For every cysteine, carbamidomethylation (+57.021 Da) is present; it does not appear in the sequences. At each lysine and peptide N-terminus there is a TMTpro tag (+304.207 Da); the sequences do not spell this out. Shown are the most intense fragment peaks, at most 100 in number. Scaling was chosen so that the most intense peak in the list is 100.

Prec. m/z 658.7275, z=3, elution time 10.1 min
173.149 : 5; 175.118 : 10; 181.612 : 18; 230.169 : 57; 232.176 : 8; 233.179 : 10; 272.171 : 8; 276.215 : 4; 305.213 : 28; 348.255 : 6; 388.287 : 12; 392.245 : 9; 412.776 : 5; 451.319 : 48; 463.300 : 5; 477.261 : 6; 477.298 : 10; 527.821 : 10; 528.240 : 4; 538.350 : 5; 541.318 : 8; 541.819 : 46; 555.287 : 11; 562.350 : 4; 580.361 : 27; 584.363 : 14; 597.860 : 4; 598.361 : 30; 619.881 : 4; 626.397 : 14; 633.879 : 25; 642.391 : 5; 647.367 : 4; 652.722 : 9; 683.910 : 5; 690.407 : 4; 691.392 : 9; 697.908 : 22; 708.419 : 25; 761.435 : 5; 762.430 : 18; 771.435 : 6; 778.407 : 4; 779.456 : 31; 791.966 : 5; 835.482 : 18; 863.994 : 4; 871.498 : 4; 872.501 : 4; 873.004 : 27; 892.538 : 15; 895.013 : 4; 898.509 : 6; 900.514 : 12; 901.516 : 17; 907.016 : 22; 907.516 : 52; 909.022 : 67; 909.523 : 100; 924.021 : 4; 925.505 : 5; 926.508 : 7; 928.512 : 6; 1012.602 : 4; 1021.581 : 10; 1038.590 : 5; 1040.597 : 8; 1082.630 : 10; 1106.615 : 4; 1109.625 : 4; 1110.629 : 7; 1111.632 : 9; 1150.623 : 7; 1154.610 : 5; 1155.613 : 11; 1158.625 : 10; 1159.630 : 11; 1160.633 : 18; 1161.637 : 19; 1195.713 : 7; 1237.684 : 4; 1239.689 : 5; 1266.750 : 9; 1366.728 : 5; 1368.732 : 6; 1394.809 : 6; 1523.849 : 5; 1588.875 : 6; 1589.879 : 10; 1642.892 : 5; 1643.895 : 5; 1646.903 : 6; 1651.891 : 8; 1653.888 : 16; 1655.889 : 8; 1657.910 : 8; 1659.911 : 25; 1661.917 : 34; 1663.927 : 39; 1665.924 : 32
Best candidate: SKEELAQEK
Confidence: almost certain
Elemental formula: C68[13C]21H151N15[15N]6O27; Calculated mass: 1973.1615 Da; Precursor mass error: -0.4 ppm; Source protein: Bromodomain-containing protein 3 (BRD3, Q15059); Protein positions: 656-664; Measured neutral mass: 1973.161 Da; Stretches of unproven order: none
Peak annotations: y1 +K 451.319; y2 +E 580.361; y3 +Q 708.419; y4 +A 779.456; y5 +L 892.538; y6 +E 1021.581; y7 +E 1150.623; y8^2+ +K 791.966; b1 +S 392.245; b2^2+ +K 412.776; b3^2+ +E 477.298; b4 +E 1082.630; b4^2+ 541.819; b5 +L 1195.713; b5^2+ 598.361; b6 +A 1266.750; b6^2+ 633.879; b7 +Q 1394.809; b7^2+ 697.908; b8 +E 1523.849; b8^2+ 762.430; y2-18 562.350; y3-18 690.407; y3-17 691.392; precursor-18^3+ 652.722; cleaved tag 305.213

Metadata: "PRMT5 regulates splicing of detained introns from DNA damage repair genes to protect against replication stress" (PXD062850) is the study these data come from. The analysed material came from Homo sapiens. The study asks why Merkel cell carcinoma cells are sensitive to PRMT5 inhibition. Cells were treated with a PRMT5 inhibitor for 4, 8 or 12 days and profiled by multiplexed TMT proteomics, alongside CRISPR screening and transcriptome analysis of detained intron splicing. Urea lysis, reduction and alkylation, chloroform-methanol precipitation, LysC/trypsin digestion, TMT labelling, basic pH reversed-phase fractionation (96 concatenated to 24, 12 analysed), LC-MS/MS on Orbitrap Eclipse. Sample details: material: Merkel cell carcinoma cells. Digestion: trypsin. Note that the data were acquired on Orbitrap Eclipse with HCD fragmentation.